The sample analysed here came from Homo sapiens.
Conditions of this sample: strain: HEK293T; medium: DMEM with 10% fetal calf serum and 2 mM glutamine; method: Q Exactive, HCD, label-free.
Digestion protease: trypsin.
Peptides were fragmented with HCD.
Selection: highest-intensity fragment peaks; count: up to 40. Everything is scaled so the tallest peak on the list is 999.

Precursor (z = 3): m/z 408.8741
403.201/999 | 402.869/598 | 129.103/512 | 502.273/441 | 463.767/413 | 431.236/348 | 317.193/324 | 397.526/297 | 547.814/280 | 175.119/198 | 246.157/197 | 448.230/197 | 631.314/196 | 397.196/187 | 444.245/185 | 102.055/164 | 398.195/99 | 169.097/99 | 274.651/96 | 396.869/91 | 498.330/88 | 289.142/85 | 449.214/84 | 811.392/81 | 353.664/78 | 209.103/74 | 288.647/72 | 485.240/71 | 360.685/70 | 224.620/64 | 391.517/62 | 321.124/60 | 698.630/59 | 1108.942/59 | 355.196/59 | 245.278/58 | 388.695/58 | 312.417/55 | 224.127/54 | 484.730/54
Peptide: QKAHEEANAAR
Estimated probability: 0.99
Modified residues: none
Monoisotopic mass: 1223.6007 Da
Bonds covered: 8 of 10
Protein's organism: Homo sapiens
Assigned peaks: 102.055 [imm E], 175.119 [y_1], 209.103 [int. AH], 224.127 [b_4-H2O(2+)], 224.620 [b_4-NH3(2+)], 246.157 [y_2], 288.647 [b_5-H2O(2+)], 289.142 [b_5-NH3(2+)], 317.193 [y_3], 353.664 [b_6-NH3(2+)], 402.869 [p-H2O(3+)], 403.201 [p-NH3(3+)], 431.236 [y_4], 448.230 [b_4-NH3], 449.214 [y_8(2+)], 484.730 [y_9(2+)], 485.240 [y_5-NH3], 502.273 [y_5], 631.314 [y_6]